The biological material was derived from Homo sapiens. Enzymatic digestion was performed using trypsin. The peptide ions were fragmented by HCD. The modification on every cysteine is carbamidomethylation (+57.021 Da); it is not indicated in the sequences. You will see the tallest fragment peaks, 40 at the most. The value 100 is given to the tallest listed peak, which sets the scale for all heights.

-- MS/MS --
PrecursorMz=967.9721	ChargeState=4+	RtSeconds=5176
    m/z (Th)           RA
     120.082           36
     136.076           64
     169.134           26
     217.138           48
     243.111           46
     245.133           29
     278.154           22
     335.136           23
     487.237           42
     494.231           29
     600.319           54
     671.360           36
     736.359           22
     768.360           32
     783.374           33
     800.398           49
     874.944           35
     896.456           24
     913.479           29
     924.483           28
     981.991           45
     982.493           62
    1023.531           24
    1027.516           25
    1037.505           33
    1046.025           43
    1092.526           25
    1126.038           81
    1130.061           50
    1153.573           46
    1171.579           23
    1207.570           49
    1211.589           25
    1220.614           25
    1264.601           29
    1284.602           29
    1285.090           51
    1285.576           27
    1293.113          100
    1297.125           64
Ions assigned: 278.15 = y2, 494.23 = y4, 736.36 = y6, 1092.53 = y9, 1220.61 = y10, 874.94 = y15^2+, 924.48 = y16^2+, 981.99 = y17^2+, 1046.03 = y18^2+, 1126.04 = y19^2+, 1207.57 = y20^2+, 1264.60 = y21^2+, 1293.11 = y22^2+, 245.13 = b2, 487.24 = b4, 600.32 = b5, 671.36 = b6, 800.40 = b7, 913.48 = b8, 1027.52 = b9, 1171.58 = b11, 1037.51 = y18-NH3^2+, 1284.60 = y22-NH3^2+, 783.37 = b7-NH3, 896.46 = b8-NH3, 1153.57 = b11-H2O, 217.14 = a2, 243.11 = int(NQ), 335.14 = int(GNY), 136.08 = Imm-Y, 982.49 = y17^2+ isotope
Interpretation: LMNQLAELNGSIGNYCQDVTDAQIKNELLESEMK (prob. 99%)
Modified residues: only the fixed ones
Chemical formula: C162H266N44O59S3
Calculated mass: 3867.8329 Da
Precursor mass error: +6.8 ppm
Bonds covered: 21 of 33
From protein: Golgin subfamily B member 1 (GOLGB1, Q14789)